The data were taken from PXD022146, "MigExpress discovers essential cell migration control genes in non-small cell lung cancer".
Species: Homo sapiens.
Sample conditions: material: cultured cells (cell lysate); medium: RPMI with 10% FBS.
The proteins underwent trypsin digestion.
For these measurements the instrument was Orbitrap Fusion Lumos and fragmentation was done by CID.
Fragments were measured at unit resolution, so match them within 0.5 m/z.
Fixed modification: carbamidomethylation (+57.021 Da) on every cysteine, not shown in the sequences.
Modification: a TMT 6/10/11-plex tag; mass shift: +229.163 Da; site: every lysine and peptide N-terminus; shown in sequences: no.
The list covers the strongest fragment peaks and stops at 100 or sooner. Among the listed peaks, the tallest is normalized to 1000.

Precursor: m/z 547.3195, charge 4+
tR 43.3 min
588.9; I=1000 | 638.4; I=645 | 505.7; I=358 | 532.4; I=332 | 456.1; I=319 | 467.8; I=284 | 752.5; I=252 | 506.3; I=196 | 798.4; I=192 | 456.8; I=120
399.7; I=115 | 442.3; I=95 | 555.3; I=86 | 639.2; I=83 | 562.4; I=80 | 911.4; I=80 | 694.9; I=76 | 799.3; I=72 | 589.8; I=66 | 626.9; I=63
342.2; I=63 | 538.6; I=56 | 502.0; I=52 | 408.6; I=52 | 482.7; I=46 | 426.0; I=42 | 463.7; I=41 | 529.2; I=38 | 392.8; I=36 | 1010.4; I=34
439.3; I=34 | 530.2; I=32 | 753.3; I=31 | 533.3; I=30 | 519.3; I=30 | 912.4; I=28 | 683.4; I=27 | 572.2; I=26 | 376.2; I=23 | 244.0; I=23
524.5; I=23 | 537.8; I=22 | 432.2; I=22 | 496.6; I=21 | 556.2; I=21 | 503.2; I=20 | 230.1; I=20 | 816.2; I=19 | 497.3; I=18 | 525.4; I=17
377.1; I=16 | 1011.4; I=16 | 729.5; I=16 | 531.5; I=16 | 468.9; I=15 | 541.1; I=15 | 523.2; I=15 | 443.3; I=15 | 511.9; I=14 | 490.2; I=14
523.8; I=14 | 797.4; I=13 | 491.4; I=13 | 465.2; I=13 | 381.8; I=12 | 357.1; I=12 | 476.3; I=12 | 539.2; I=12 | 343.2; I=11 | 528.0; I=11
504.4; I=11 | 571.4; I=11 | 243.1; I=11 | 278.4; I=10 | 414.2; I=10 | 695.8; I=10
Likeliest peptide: VLIQDLVLEGDLSHIHR, probability 0.99
PTMs: only the fixed ones
Theoretical neutral mass: 2185.2422 Da
Share of listed intensity explained: 73%
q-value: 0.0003
Neutral mass: 2185.249 Da
Order not fixed by the main ion series: V1-L2, D11-R17
Annotation: [(399.7, "b5 2+"), (439.3, "y7 2+"), (442.3, "b2"), (443.3, "b2 isotope"), (456.1, "b6 2+"), (467.8, "y8 2+"), (505.7, "b7 2+"), (532.4, "y9 2+"), (555.3, "b3"), (556.2, "b3 isotope"), (562.4, "b8 2+ or y4"), (588.9, "y10 2+"), (626.9, "b9 2+"), (638.4, "y11 2+"), (683.4, "b4"), (694.9, "y12 2+"), (752.5, "y13 2+"), (798.4, "b5"), (799.3, "b5 isotope"), (911.4, "b6"), (912.4, "b6 isotope"), (1010.4, "b7"), (1011.4, "b7 isotope")]